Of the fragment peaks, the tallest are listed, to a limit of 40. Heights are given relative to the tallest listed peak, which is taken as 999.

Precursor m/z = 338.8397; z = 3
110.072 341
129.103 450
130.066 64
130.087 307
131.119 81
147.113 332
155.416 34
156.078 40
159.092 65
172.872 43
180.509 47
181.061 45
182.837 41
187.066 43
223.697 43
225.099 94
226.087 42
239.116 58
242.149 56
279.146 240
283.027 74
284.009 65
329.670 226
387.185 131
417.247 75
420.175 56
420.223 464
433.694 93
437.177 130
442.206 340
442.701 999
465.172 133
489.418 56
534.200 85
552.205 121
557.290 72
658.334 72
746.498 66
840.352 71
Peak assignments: 110.072 is immonium H | 129.103 is y1-H2O | 130.087 is y1-NH3 | 147.113 is y1 | 159.092 is immonium W | 225.099 is int HS | 239.116 is int TH | 242.149 is b2 | 279.146 is y4^2+ | 329.670 is y5^2+ | 387.185 is y6^2+ | 420.223 is y3 | 442.206 is y7-H2O^2+ | 442.701 is y7-NH3^2+ | 557.290 is y4 | 658.334 is y5
Peptide call: LQDTHSWK
Probability: 0.99
Alternatives: none
Elemental formula: C45H67N13O14
Calculated monoisotopic mass: 1013.4930 Da
Error: +4.2 ppm
Share of listed intensity explained: 73%
Bonds covered: 5 of 7
Source protein: Tektin-4 (TEKT4, Q8WW24)
Residues: 95-102
Species: Homo sapiens

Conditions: The sample was sourced from Homo sapiens. Enzymatic digestion was performed using trypsin. The method of fragmentation was HCD.